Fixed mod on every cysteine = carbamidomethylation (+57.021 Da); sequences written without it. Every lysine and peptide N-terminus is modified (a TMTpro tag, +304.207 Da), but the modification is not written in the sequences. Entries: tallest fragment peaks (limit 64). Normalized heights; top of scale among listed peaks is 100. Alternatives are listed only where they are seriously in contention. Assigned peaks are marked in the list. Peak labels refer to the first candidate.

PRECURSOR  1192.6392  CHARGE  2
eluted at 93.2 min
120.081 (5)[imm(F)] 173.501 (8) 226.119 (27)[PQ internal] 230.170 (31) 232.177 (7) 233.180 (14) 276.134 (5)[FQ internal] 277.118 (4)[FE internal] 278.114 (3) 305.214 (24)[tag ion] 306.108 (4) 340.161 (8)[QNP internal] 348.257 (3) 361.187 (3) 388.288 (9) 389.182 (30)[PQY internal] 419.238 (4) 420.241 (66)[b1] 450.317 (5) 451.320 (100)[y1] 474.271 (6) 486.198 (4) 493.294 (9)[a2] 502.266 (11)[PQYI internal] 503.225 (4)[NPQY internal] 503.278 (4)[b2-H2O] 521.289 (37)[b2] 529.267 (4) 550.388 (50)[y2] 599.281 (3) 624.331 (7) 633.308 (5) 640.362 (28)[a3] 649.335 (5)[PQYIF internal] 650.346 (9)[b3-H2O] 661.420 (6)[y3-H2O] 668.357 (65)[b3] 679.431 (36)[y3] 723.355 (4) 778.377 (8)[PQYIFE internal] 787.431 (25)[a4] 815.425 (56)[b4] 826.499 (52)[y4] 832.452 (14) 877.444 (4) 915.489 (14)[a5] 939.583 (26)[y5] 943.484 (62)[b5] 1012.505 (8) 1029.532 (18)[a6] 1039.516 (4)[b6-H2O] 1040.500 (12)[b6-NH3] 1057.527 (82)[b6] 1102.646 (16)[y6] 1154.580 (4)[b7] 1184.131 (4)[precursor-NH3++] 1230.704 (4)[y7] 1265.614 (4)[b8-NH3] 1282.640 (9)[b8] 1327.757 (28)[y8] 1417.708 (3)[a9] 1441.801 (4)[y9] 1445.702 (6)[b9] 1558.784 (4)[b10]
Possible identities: {"DTFFQNPQYIFEVK": "99%"}
Mods: only the fixed ones; Molecular formula: C101[13C]14H168N20[15N]4O30; Mass error: -3.0 ppm; Share of listed intensity explained: 87%; Protein's organism: Rattus norvegicus; Observed mass: 2383.264 Da; Order not shown by the fragments: none

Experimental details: Derived from Rattus norvegicus. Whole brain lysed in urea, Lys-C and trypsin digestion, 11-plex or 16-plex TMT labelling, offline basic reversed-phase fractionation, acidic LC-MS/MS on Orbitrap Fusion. The sample: material: whole brain. Digested with trypsin. Peptides were fragmented with HCD and the spectra were recorded on Orbitrap Fusion.